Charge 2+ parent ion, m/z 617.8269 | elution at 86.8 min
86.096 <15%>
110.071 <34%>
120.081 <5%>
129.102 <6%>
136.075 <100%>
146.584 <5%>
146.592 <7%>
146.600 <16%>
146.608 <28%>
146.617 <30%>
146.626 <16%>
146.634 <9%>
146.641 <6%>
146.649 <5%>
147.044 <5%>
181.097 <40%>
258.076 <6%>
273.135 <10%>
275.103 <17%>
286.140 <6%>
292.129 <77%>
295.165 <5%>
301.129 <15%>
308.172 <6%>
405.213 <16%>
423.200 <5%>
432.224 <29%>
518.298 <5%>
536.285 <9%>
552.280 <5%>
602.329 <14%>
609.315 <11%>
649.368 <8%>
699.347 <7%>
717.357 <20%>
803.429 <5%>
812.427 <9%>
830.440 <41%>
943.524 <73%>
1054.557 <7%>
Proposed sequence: YQILDGIHYL, probability 99%
Modifications: none | Molecular formula: C59H87N13O16 | Monoisotopic mass: 1233.6394 Da | Intensity explained: 73% | Bond coverage: 7 of 9 | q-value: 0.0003 | Neutral mass: 1233.639 Da | Residues whose order the peaks leave open: Y1-Q2, G6-I7
Peaks accounted for: Y immonium at 136.075, b2 at 292.129, y8 at 943.524, y7 at 830.440, H immonium at 110.071, y3 at 432.224, y6 at 717.357, b2-17 at 275.103, b3 at 405.213, L/I immonium at 86.096, internal-HY at 301.129, y5 at 602.329, prec-17^2 at 609.315, internal-HY-28 at 273.135, y7-18 at 812.427, y6-18 at 699.347, y9-17 at 1054.557, internal-LDG at 286.140, internal-GIH at 308.172, b4 at 518.298, internal-DGIH at 423.200, b9^2 at 552.280, b7 at 803.429, y2 at 295.165

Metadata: The origin of the sample is Homo sapiens. The study characterises the HLA class I immunopeptidome of an Ewing sarcoma cell line expressing HLA-A*02:01 to find presented epitopes of the tumour-associated antigen LOXHD1. Cells were analysed before and after interferon gamma exposure, and the eluted peptides were fractionated into pools before LC-MS. Recorded for this sample: run type: fraction series; strain: SK-N-MC expressing HLA-A*02:01; material: cells; health: Ewing sarcoma; treatment: interferon gamma; dose: 100 IU/mL; time: 24 h; extract: HLA class I peptides (bb7.2 immunoprecipitation); fraction: 2. Keep in mind that nobody digested this sample with a protease before measuring it. The peptide ions were fragmented by HCD; the mass spectrometer was Orbitrap Fusion.